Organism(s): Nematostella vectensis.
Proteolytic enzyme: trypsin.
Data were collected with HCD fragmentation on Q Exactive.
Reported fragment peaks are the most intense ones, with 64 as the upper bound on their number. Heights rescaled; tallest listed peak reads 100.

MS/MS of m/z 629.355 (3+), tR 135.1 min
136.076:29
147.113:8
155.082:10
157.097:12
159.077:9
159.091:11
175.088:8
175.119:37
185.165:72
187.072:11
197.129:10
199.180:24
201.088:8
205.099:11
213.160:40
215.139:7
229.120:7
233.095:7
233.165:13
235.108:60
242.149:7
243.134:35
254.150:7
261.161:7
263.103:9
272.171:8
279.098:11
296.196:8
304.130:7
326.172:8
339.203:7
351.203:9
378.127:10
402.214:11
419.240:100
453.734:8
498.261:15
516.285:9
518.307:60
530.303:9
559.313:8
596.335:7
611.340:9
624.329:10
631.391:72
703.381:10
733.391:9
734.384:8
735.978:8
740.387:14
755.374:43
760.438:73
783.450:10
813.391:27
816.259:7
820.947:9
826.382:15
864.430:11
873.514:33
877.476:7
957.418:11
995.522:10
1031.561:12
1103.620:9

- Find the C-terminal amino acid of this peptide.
  Arginine, R.

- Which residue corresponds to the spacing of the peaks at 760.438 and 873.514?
  A gap of 113.076 fits leucine or isoleucine (L/I), residue mass 113.084.

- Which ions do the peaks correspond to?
  175.119: y1 +R, 419.240: y3 +PF, 518.307: y4 +V, 631.391: y5 +I, 760.438: y6 +E, 873.514: y7 +L, 1103.620: y9 +TE, 213.160: b2 +VL, 516.285: b5 +TMA, 783.450: b8 +PGL, 402.214: y3-NH3, 296.196: b3-H2O, 995.522: b10-H2O, 185.165: a2, 155.082: internal PG, 197.129: internal VP, 205.099: internal TM-CO, 215.139: internal LT, 233.095: internal TM, 243.134: internal EL, 304.130: internal TMA, 339.203: internal APGL, 611.340: internal PGLTEL

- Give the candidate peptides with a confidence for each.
  VLTMAPGLTELEIVPFR
How sure: high
Other candidates: none in contention

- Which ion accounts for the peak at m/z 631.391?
  m/z 631.391, ion y5, the last 5 residues (IVPFR), charge 1+.